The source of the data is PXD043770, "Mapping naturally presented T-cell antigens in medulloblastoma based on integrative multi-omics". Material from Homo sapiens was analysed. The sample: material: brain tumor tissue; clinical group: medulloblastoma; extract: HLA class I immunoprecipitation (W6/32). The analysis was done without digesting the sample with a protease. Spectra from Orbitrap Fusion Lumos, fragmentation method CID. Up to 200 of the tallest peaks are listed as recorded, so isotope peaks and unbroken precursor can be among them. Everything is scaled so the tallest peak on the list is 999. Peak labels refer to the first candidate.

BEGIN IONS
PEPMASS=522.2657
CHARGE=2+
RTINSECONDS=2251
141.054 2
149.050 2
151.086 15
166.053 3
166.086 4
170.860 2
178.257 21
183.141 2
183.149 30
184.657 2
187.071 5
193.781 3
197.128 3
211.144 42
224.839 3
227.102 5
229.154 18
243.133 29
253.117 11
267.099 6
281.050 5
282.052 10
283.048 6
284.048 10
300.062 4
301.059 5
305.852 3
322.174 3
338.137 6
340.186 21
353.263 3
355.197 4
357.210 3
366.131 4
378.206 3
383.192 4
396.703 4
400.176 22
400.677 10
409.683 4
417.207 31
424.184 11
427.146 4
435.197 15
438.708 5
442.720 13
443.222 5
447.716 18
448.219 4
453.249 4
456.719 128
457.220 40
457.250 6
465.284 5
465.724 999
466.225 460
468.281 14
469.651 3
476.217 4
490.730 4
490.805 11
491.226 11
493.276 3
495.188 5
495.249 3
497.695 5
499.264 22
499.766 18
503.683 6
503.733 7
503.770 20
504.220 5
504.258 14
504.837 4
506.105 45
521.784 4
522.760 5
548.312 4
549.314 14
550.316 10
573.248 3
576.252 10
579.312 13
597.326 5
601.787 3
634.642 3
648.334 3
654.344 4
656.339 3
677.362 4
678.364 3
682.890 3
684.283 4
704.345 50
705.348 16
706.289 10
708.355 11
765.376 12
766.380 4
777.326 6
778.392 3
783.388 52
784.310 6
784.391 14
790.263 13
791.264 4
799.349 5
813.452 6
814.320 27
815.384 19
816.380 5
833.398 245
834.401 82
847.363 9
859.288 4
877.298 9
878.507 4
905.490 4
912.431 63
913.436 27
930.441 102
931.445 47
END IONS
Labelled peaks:
y(5): 576.25
y(6): 704.35
y(8): 930.44
y(8)++: 465.72
b(2): 211.14
b(3): 340.19
b(4): 468.28
b(5): 597.33
b(6): 654.34
b(7): 783.39
b(8): 912.43
b(8)++: 456.72
y(2)-H2O: 243.13
y(7)-H2O: 815.38
b(3)-H2O: 322.17
b(5)-H2O: 579.31
b(7)-H2O: 765.38
b(7)-H2O++: 383.19
b(8)-H2O++: 447.72
a(2): 183.15
int. EG: 187.07
int. PE: 227.10
int. PEK: 355.20
b(8)-H2O++ isotope: 448.22
b(8)++ isotope: 457.22
y(8)++ isotope: 466.23
y(6) isotope: 705.35
b(7)-H2O isotope: 766.38
b(7) isotope: 784.39
y(7)-H2O isotope: 816.38
b(8) isotope: 913.44
y(8) isotope: 931.45
Suggested sequence: LPEKEGEEL
Conf.: 99%
Modified residues: none
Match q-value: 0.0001
Species: Homo sapiens